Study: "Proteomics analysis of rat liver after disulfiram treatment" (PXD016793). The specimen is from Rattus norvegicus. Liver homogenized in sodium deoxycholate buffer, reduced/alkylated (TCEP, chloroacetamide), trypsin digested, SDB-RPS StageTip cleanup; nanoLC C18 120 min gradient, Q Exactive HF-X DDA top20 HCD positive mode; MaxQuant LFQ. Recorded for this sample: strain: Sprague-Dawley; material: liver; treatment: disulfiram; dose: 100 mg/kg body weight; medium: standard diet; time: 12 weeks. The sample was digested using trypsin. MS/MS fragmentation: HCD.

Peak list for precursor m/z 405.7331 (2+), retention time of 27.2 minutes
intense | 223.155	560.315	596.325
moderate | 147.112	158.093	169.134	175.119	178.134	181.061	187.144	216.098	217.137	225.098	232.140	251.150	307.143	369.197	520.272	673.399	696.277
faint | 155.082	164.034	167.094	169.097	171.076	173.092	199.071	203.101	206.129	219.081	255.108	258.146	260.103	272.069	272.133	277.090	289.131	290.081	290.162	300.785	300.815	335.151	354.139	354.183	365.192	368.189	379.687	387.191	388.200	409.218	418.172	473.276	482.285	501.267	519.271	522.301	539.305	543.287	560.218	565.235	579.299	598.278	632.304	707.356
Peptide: HISAINR 0.98
PTMs: none
Chemical formula: C34H59N13O10
Monoisotopic mass: 809.4508 Da
Error: +1.1 ppm
Intensity explained: 39%
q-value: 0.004
From protein: Urocanate hydratase (Uroc1, D3ZIC2)
Position in protein: 386-392
Protein's organism: Rattus norvegicus
Measured neutral mass: 809.452 Da
Interpreted peaks:
- y1, 175.119
- y4, 473.276
- y5, 560.315
- y6, 673.399
- b2, 251.150
- b4, 409.218
- b5, 522.301
- y1-NH3, 158.093
- y2-NH3, 272.133
- y5-NH3, 543.287
- a2, 223.155